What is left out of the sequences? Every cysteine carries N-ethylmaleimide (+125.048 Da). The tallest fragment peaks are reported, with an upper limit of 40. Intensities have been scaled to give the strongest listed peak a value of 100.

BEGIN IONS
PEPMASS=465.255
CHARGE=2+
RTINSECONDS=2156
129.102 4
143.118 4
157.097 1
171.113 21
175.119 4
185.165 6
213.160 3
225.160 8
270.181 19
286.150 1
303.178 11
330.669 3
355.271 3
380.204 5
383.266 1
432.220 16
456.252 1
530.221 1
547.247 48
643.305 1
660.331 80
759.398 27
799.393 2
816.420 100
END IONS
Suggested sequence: IGVLDEQR - 0.99
Mods: none
Molecular formula: C39H68N12O14
Theoretical neutral mass: 928.4978 Da
Share of listed intensity explained: 98%
Bond coverage: 7 of 7
Measured neutral mass: 928.495 Da
Residues the ladder does not order: none
Assigned peaks:
int(GV-CO) 129.102
a2 143.118
int(GV) 157.097
b2 171.113
y1 175.119
int(VL-CO) 185.165
int(VL) 213.160
b3 270.181
y2-NH3 286.150
y2 303.178
y5++ 330.669
a4 355.271
y6++ 380.204
b4 383.266
y3 432.220
precursor-H2O++ 456.252
y4-NH3 530.221
y4 547.247
y5-NH3 643.305
y5 660.331
y6 759.398
y7-NH3 799.393
y7 816.420

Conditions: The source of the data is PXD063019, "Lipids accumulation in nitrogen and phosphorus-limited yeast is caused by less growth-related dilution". The study covers Yarrowia lipolytica and Rhodotorula toruloides. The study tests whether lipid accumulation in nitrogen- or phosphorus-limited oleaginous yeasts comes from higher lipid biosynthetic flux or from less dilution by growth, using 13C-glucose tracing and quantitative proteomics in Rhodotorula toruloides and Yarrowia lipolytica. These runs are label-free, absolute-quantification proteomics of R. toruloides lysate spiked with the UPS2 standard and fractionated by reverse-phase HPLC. Protease used: trypsin. Fragmentation | HCD.